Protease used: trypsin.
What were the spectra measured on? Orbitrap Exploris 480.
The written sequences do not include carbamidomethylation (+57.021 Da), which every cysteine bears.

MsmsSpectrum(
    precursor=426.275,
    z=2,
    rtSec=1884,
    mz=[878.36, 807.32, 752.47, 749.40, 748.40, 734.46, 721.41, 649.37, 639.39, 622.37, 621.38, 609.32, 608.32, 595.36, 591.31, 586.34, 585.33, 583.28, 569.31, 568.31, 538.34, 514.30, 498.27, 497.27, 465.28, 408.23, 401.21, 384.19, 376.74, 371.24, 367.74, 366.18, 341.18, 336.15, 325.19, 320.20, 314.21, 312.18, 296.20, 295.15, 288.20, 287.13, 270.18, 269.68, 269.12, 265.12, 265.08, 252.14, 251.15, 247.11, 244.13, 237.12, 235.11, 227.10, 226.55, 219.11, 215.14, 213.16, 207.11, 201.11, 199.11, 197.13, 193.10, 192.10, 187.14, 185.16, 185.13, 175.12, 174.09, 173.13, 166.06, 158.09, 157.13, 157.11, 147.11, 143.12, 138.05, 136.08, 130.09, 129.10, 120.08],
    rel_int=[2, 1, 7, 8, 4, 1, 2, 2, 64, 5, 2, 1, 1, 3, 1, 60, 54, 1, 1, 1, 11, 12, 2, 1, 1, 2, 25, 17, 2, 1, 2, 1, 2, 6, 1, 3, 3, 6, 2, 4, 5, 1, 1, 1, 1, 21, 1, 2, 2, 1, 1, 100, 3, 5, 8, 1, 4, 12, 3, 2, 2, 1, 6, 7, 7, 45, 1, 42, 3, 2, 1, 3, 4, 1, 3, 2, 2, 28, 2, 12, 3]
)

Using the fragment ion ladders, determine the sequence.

Neutral mass 850.535 Da (precursor m/z 426.275, 2+).

y series, C-terminal residue first, counted from water plus a proton (19.018):
y1 175.12: +156.10 = R
y2 312.18: +137.06 = H
y4 538.34: +226.16 = tentatively L/I + L/I
y5 639.39: +101.05 = T
y6 752.47: +113.08 = L/I
Taking the last y ion from MH+ leaves 99.07 = V

b ladder, starting at 1.007 for a proton, read from the N-terminus:
b2 213.16: +212.15 = a gap, perhaps L/I + V
b3 314.21: +101.05 = T

From these steps alone: VLT[226.16 Da]HR. Any L could be I.

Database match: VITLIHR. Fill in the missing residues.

226.16 Da is LI, whose residues add up to 226.168.
The whole peptide comes to 850.539 Da, against 850.535 measured.

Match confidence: very likely
Alternative assignments: VLTILHR [long shot]
Ions assigned, taking the likeliest candidate:
ion	m/z
y1+	175.12
y2+	312.18
y4+	538.34
y4++	269.68
y5+	639.39
y5++	320.20
y6+	752.47
y6++	376.74
b2+	213.16
b3+	314.21
y1-H2O+	157.11
y1-NH3+	158.09
y2-NH3+	295.15
y3-NH3+	408.23
y5-H2O+	621.38
y5-NH3+	622.37
y6-H2O+	734.46
y6-H2O++	367.74
b3-H2O+	296.20
a2+	185.16
Looks chimeric with: TYALPER/2 at m/z 425.23, with b2+ 265.12, b3+ 336.15, y3+ 401.21, y4+ 514.30, y5+ 585.33, y6+ 748.40